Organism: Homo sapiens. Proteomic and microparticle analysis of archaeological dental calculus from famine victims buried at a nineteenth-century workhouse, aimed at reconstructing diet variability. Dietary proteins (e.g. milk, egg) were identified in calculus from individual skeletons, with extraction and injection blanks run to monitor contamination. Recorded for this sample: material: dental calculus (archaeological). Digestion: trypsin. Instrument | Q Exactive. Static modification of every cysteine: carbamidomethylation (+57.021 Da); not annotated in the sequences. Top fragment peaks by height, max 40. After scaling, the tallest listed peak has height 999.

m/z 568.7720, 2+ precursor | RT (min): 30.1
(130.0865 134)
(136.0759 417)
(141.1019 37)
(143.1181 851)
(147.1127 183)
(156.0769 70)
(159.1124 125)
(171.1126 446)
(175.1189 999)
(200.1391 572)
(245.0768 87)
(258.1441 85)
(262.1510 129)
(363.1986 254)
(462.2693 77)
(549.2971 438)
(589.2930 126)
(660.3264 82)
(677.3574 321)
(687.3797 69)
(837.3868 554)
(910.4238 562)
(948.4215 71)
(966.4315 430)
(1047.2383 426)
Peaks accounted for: y1 (175.1189); y2 (262.1510); y3 (363.1986); y4 (462.2693); y5 (549.2971); y6 (677.3574); y7 (837.3868); y8 (966.4315); b2 (171.1126); y6-NH3 (660.3264); y8-H2O (948.4215); a2 (143.1181)
First choice: GLECQSVTSR
Est. probability: 99%
Molecular formula: C44H77N15O18S; Matched intensity: 62%; Bond coverage: 8 of 9; Organism: Homo sapiens